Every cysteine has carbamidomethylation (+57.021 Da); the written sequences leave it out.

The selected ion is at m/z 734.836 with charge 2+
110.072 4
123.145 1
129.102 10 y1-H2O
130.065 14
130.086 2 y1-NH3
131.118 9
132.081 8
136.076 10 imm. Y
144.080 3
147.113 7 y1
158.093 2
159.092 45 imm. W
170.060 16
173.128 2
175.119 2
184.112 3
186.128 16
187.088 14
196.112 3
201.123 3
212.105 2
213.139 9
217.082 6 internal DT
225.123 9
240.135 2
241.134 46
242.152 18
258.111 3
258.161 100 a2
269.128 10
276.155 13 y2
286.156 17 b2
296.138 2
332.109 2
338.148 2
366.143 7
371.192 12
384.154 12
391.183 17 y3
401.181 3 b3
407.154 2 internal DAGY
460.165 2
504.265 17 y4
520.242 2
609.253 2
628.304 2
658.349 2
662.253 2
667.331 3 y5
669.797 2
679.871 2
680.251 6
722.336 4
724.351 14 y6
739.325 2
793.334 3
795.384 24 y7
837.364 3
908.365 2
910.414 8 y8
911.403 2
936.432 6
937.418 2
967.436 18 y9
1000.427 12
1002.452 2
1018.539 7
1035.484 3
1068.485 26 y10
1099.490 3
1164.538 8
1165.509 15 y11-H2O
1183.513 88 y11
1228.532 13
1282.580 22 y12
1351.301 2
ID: WVDTGDAGYIDEK
Reliability: confident
PTMs: none; Theoretical neutral mass: 1467.6518 Da; Matched intensity: 59%; Cleavages seen: 12 of 12; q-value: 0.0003; Protein match: Uncharacterized protein (SMACR_06580, A0A8S8ZPQ5); Protein positions: 515-527; Observed mass: 1467.657 Da

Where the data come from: The sample comes from Sordaria macrospora. Experimental condition: material: mycelium; medium: biomalt maize medium (BMM), liquid; time: 3 days growth; extract: anti-TagRFP-T pulldown, in-gel tryptic digest. The protease here was trypsin. Run on Q Exactive HF. The software merged each recognised isotope cluster into one peak at charge 1.